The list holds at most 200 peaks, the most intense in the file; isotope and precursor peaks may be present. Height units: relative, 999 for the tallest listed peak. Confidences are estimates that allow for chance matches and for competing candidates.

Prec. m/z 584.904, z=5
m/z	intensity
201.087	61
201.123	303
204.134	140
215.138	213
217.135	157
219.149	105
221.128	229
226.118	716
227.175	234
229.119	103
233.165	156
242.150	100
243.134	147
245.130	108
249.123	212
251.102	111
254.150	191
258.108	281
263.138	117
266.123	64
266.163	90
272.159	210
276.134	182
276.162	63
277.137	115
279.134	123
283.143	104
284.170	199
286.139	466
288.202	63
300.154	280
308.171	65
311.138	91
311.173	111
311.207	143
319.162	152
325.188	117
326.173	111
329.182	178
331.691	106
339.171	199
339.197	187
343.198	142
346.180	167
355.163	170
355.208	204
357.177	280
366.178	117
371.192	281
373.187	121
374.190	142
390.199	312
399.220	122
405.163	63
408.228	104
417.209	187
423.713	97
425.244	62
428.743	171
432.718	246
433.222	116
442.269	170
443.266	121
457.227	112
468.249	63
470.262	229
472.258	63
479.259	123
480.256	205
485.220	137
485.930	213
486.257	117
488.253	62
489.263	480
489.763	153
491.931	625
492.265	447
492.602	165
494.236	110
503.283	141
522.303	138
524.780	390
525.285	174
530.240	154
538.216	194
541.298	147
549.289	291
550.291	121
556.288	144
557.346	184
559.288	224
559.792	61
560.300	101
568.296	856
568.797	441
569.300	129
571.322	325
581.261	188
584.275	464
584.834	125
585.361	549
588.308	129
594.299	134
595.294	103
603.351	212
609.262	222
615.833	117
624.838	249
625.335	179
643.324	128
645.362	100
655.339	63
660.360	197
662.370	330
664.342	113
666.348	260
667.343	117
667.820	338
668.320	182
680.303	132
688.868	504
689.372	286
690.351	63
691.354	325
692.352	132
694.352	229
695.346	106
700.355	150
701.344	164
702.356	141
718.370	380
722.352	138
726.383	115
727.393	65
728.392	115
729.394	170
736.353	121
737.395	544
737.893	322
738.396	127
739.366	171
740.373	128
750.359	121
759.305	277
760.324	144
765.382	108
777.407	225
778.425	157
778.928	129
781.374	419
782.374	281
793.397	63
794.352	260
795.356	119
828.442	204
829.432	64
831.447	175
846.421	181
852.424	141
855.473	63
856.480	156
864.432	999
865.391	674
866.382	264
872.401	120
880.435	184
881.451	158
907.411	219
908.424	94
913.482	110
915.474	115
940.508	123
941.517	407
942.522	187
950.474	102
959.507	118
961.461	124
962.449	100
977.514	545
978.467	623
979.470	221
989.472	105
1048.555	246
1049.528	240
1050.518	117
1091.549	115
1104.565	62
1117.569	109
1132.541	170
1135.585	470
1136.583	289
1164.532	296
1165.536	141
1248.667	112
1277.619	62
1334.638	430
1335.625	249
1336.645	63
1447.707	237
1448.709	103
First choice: VADALANAAGHLDDLPGALSALSDLH(+57.02)AHK
Estimated confidence: 85%
Chemical formula: C126H202N38O42
Calculated monoisotopic mass: 2919.4839 Da
Intensity explained: 45%
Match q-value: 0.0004
Annotation: 284.170: y2, 355.208: y3, 549.289: y4, 662.370: y5, 331.691: y5++, 777.407: y6, 864.432: y7, 432.718: y7++, 977.514: y8, 489.263: y8++, 1048.555: y9, 524.780: y9++, 1135.585: y10, 568.296: y10++, 1248.667: y11, 624.838: y11++, 660.360: y12++, 688.868: y13++, 737.395: y14++, 491.931: y14+++, 286.139: b3, 357.177: b4, 470.262: b5, 541.298: b6, 655.339: b7, 726.383: b8, 1334.638: b14, 667.820: b14++, 1447.707: b15, 266.163: y2-H2O, 846.421: y7-H2O, 423.713: y7-H2O++, 959.507: y8-H2O, 480.256: y8-H2O++, 1117.569: y10-H2O, 559.288: y10-H2O++, 615.833: y11-H2O++, 728.392: y14-H2O++, 329.182: a4, 442.269: a5, 226.118: internal PGA, 242.150: internal GAL, 254.150: internal ALS-H2O, 258.108: internal ADA, 266.123: internal AGH, 272.159: internal ALS, 300.154: internal DAL, 308.171: internal GHL, 326.173: internal DLP, 343.198: internal ALSA, 366.178: internal HLD, 371.192: internal ADAL, 457.227: internal LDDL, 494.236: internal DLH(+57.02)A, 433.222: y7++ isotope, 489.763: y8++ isotope, 492.265: y14+++ isotope, 492.602: y14+++ 2nd isotope, 525.285: y9++ isotope, 550.291: y4 isotope, 559.792: y10-H2O++ isotope, 568.797: y10++ isotope, 569.300: y10++ 2nd isotope, 625.335: y11++ isotope, 668.320: b14++ isotope, 689.372: y13++ isotope, 727.393: b8 isotope, 737.893: y14++ isotope, 738.396: y14++ 2nd isotope, 1136.583: y10 isotope, 1448.709: b15 isotope

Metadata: Sampled organism(s): Mus musculus. The sample: genotype: wild type. Digestion enzyme: trypsin. Which instrument and fragmentation? Q Exactive Plus and HCD.